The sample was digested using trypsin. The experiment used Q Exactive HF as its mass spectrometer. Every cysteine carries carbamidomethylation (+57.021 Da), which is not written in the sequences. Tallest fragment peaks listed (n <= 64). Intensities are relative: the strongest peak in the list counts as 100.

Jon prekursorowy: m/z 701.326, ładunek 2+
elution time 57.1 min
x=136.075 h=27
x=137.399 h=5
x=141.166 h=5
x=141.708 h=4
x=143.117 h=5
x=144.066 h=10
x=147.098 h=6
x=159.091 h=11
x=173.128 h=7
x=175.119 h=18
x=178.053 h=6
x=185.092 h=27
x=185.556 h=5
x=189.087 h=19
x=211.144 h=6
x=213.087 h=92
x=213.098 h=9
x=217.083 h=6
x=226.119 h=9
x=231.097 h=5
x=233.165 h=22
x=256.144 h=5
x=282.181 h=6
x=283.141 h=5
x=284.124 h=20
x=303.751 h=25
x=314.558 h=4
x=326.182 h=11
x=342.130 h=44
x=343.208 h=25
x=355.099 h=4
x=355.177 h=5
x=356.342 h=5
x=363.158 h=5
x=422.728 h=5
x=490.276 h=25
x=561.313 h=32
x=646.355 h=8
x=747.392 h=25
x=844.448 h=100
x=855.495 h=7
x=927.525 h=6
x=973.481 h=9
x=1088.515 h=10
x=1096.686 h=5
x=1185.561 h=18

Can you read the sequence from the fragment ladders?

The 2+ precursor ion, m/z 701.326, has neutral mass 1400.637 Da.

y-ion ladder, read starting at the C-terminus, from H2O plus a proton (19.018):
y1 175.119: +156.101 = R
y3 343.208: +168.089 = a gap (could be A + P, in either order)
y4 490.276: +147.068 = F
y5 561.313: +71.037 = A
y6 747.392: +186.079 = W
y7 844.448: +97.056 = P
y8 973.481: +129.033 = E
y9 1088.515: +115.034 = D
y10 1185.561: +97.046 = P
Spacing between the final y ion and MH+: 216.08 = a gap (could be D + T, or E + S, in either order)

These steps get as far as [216.08 Da]PDEPWAF[168.089 Da]R, leaving the gaps open.

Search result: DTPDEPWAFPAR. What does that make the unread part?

216.08: DT, 216.075 by calculation
168.089: PA, 168.090 by calculation
The whole peptide comes to 1400.636 Da, against 1400.637 measured.

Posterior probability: 0.99
Assignments: 159.091 = W immonium, 175.119 = y1, 185.092 = internal-PD-CO, 189.087 = a2, 213.087 = internal-PD, 217.083 = b2, 326.182 = y3-NH3, 342.130 = internal-PDE, 343.208 = y3, 355.177 = internal-PWA, 422.728 = y7^2+, 490.276 = y4, 561.313 = y5, 747.392 = y6, 844.448 = y7, 973.481 = y8, 1088.515 = y9, 1185.561 = y10